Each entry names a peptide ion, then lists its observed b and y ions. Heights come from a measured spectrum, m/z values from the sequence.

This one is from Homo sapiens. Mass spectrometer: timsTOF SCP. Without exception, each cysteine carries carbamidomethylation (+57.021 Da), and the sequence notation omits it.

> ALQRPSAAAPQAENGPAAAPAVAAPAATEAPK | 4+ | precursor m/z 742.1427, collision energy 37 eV
244.166 63 y2
392.714 73 y8^2+
398.227 99 b8^2+
428.232 47 y9^2+
433.746 60 b9^2+
444.245 54 y4
469.288 55 b4
482.272 37 b10^2+
545.293 85 y5
546.301 73 b11^2+
581.820 50 b12^2+
597.330 59 y13^2+
616.330 38 y6
653.373 6 b6
687.367 53 y7
724.410 41 b7
731.873 72 b15^2+
752.412 100 y17^2+
780.400 18 b16^2+
784.420 44 y8
795.447 58 b8
815.918 77 b17^2+
855.457 66 y9
866.484 59 b9
886.956 80 b19^2+
926.494 32 y10
1025.563 47 y11
1091.572 39 b24^2+
1091.596 13 b11
1193.652 54 y13
1291.675 35 b13

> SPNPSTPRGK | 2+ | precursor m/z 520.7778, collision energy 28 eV
396.188 69 b4
457.288 29 y4
483.220 23 b5
558.336 51 y5
645.368 23 y6
742.421 100 y7
856.464 32 y8

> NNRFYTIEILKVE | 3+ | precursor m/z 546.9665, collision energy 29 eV
375.224 36 y3
385.194 86 b3
398.690 45 b6^2+
488.308 45 y4
532.263 100 b4
601.392 50 y5
695.326 44 b5
730.435 61 y6
796.374 27 b6
843.519 35 y7
909.458 40 b7
944.566 59 y8
1038.500 72 b8
1151.584 22 b9

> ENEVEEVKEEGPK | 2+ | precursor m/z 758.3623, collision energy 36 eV
301.187 60 y3
373.135 100 b3
472.204 84 b4
559.272 81 y5
601.246 87 b5
687.367 80 y6
786.436 79 y7
829.357 58 b7
1044.521 75 y9
1143.589 84 y10

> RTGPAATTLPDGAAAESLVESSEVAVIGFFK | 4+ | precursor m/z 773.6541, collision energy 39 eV
412.230 59 b4
441.250 52 y3
483.267 45 b5
498.271 33 y4
505.289 27 y9^2+
554.305 29 b6
569.796 65 b12^2+
605.315 46 b13^2+
611.355 38 y5
640.833 58 b14^2+
655.352 59 b7
710.424 15 y6
756.400 100 b8
762.919 59 y14^2+
781.461 70 y7
869.484 40 b9
880.529 60 y8
1009.572 14 y9
1081.564 41 b11
1096.604 24 y10
1312.678 28 y12
1611.863 27 y15

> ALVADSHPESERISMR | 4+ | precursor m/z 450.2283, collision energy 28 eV
439.729 86 y7^2+
506.276 19 y4
552.777 81 y9^2+
557.293 37 b6
621.306 80 y10^2+
662.377 86 y5
664.822 58 y11^2+
722.336 43 y12^2+
757.854 100 y13^2+

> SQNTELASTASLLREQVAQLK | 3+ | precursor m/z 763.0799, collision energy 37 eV
431.188 59 b4
560.231 39 b5
678.404 100 y12^2+
772.444 79 y14^2+
807.962 60 y15^2+
864.504 84 y16^2+
929.026 63 y17^2+
979.549 22 y18^2+
1036.571 63 y19^2+

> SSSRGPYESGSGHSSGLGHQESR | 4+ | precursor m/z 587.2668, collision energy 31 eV
262.151 32 y2
328.659 100 y5^2+
357.170 47 y6^2+
391.194 22 y3
418.204 50 b4
442.223 32 y8^2+
475.226 23 b5
476.212 32 b9^2+
485.739 49 y9^2+
519.252 55 y4
529.255 22 y10^2+
626.295 56 y12^2+
645.279 23 b13^2+
656.311 28 y5
669.811 24 y13^2+
698.322 33 y14^2+
713.333 20 y6
735.342 28 b7
741.838 23 y15^2+
760.822 33 b16^2+
806.359 16 y16^2+
817.364 9 b17^2+
845.874 34 b18^2+
864.385 22 b8
883.438 16 y8
887.891 27 y17^2+
970.470 37 y9
1008.438 31 b10
1057.502 7 y10
1095.470 32 b11

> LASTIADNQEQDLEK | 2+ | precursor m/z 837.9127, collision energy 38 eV
276.155 59 y2
373.208 43 b4
486.292 57 b5
504.266 53 y4
557.329 44 b6
632.325 34 y5
672.356 30 b7
761.368 100 y6
889.426 31 y7
914.458 37 b9
1003.469 41 y8
1043.500 24 b10
1118.496 37 y9
1189.533 56 y10
1302.617 24 y11
1399.670 43 b13

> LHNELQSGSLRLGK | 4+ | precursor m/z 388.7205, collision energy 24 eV
251.150 87 b2
365.193 28 b3
365.732 100 y7^2+
473.319 48 y4
494.236 55 b4
594.341 79 y11^2+
673.436 35 y6
730.457 42 y7
735.378 21 b6

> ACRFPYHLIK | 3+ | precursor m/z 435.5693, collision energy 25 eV
316.652 100 b5^2+
373.281 55 y3
398.184 45 b6^2+
466.713 98 b7^2+
510.340 48 y4
523.255 79 b8^2+
535.245 46 b4
673.403 49 y5
770.456 31 y6
795.361 14 b6
932.420 7 b7

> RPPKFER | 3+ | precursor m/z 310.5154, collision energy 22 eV
254.161 80 b2
304.162 53 y2
451.230 100 y3
579.325 56 y4
676.378 64 y5

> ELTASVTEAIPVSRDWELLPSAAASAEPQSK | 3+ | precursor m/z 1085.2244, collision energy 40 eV
459.256 44 y4
572.286 94 y12^2+
702.367 82 b7
902.447 90 b9
942.971 53 b17^2+
999.513 64 b18^2+
1056.055 100 b19^2+
1143.564 60 y12
1212.132 34 y23^2+